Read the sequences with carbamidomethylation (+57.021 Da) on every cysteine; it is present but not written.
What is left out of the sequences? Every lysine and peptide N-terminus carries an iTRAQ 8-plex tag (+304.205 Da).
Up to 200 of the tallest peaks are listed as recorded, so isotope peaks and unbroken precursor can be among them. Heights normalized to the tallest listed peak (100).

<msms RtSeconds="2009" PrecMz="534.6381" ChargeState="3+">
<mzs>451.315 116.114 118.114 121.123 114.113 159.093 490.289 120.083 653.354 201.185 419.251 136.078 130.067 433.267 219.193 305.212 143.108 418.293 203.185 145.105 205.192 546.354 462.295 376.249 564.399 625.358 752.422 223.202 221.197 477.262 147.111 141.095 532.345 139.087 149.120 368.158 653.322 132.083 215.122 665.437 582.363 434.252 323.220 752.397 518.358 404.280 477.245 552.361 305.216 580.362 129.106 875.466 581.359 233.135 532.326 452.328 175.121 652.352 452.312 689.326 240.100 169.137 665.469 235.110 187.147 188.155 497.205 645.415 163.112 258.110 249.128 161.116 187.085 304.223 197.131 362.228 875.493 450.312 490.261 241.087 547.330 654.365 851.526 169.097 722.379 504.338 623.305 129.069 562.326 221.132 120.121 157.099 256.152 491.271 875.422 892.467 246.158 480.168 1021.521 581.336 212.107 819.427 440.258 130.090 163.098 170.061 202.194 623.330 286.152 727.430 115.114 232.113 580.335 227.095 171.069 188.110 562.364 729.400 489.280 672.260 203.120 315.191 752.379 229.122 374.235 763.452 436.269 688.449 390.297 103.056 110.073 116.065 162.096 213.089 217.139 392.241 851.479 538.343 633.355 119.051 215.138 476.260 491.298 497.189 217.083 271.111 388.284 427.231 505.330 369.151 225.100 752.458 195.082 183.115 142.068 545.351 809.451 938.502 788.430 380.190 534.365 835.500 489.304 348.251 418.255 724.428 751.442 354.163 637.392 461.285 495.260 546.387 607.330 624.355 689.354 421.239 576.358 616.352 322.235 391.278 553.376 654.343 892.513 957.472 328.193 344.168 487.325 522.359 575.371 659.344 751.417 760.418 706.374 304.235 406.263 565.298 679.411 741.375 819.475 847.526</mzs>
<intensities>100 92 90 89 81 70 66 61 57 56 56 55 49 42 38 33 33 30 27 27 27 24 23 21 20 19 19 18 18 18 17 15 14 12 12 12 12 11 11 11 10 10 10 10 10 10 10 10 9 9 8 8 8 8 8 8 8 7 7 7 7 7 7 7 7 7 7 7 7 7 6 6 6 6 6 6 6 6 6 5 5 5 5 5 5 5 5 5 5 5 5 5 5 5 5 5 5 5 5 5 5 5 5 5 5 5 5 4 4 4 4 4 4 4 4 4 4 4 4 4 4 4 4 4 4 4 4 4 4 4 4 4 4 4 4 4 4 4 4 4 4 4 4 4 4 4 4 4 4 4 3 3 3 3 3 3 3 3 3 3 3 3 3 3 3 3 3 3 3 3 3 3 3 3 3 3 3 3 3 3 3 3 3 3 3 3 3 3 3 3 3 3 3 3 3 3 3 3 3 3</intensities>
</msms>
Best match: AGLVDDFEK
Confidence: very likely
Calculated monoisotopic mass: 1600.8922 Da | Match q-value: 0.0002 | Precursor neutral mass: 1600.892 Da | Residues the ladder does not order: none
Annotation: y1 451.315, y2 580.362, y3 727.430, y5 957.472, b1 376.249, b2 433.267, b3 546.354, b4 645.415, b6 875.466, a1 348.251, a3 518.358, intact tag 305.212, reporter ion 114.113, reporter ion 115.114, reporter ion 116.114, reporter ion 118.114, reporter ion 120.121
Likely interfering peptide: NAYVWTLK, 3+, precursor 534.98. Ions: b2 490.289, y2 564.399, b3 653.354, b4 752.422, y4 851.526, b5 938.502

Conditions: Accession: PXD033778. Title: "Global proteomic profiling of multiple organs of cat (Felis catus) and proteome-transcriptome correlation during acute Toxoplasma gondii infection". organism=Felis catus. enzyme=trypsin. Which instrument? TripleTOF 5600.